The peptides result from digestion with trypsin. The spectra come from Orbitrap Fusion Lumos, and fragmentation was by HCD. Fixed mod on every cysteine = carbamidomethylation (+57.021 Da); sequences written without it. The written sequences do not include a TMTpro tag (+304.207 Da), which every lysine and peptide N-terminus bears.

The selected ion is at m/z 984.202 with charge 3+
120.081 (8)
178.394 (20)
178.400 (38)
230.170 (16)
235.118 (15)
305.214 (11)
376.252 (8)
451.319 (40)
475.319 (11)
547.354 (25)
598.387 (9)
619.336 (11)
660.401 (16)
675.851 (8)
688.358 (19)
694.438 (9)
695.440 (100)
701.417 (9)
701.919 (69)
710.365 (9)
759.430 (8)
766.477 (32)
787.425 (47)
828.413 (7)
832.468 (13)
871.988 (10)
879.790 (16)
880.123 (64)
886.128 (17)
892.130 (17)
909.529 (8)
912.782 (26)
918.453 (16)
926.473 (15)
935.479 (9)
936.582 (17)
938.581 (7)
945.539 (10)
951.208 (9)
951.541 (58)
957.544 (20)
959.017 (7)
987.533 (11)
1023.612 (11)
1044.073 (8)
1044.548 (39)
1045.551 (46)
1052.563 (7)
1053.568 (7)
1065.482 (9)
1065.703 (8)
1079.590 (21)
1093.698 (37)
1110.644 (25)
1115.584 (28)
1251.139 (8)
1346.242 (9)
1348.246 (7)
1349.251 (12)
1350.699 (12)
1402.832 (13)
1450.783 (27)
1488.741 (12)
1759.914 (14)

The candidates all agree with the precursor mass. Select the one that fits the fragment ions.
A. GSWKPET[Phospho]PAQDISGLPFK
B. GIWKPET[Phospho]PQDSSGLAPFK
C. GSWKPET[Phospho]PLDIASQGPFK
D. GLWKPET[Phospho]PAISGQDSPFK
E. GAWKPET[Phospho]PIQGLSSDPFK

GIWKPET[Phospho]PQDSSGLAPFK, listed as B.

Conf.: 0.99
Annotation: 120.081 imm(F), 305.214 tag ion, 451.319 y1, 475.319 b2, 547.354 b4^2, 598.387 y2, 660.401 b6^2, 695.440 y3, 701.919 b7-H3PO4^2, 766.477 y4, 871.988 b10-H3PO4^2, 936.582 y6, 951.541 precursor-H3PO4^3, 959.017 b12-H3PO4^2, 987.533 b13-H3PO4^2, 1023.612 y7, 1044.073 b14-H3PO4^2, 1065.703 a4, 1079.590 b15-H3PO4^2, 1093.698 b4, 1110.644 y8, 1402.832 b7-H3PO4, 1450.783 y11, 1759.914 y14-H3PO4